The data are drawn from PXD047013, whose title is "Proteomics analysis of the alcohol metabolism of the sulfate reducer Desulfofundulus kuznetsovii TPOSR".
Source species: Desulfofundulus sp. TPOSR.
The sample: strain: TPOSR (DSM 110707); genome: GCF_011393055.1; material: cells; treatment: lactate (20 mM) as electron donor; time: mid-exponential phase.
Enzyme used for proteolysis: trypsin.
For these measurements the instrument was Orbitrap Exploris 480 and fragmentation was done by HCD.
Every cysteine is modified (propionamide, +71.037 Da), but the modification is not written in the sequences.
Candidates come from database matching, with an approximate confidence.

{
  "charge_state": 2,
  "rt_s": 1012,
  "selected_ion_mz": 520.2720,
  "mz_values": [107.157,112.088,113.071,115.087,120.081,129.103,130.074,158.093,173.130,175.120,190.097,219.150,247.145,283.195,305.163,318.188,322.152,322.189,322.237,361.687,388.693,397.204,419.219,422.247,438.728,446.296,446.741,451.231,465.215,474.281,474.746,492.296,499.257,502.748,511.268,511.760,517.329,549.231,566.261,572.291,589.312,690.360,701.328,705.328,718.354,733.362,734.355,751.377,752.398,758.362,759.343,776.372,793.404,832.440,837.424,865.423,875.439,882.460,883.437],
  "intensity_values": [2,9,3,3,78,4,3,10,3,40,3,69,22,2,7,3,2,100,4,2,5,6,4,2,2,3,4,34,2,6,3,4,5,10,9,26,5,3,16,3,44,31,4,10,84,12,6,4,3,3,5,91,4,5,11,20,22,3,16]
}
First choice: FVARDEFR
Confidence: very high
Molecular formula: C47H70N14O13 | Intensity explained: 86% | Cleavages seen: 7 of 7 | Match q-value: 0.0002 | From protein: Uncharacterized protein (SAMN02745219_02005, A0A1M6HG52) | Residues: 98-105 | Neutral mass: 1038.529 Da | Order taken from the database: none
Fragment ions: 112.088 [imm. R-NH3]; 120.081 [imm. F]; 158.093 [y1-NH3]; 175.120 [y1]; 219.150 [a2]; 247.145 [b2]; 305.163 [y2-NH3]; 322.189 [y2]; 361.687 [y5²⁺]; 388.693 [y6-NH3²⁺]; 397.204 [y6²⁺]; 446.741 [y7²⁺]; 451.231 [y3]; 474.281 [b4]; 511.268 [prec-H2O²⁺]; 511.760 [prec-NH3²⁺]; 549.231 [y4-NH3]; 566.261 [y4]; 572.291 [b5-NH3]; 589.312 [b5]; 690.360 [a6]; 701.328 [b6-NH3]; 705.328 [y5-NH3]; 718.354 [b6]; 776.372 [y6-NH3]; 793.404 [y6]; 837.424 [a7]; 865.423 [b7]; 875.439 [y7-NH3]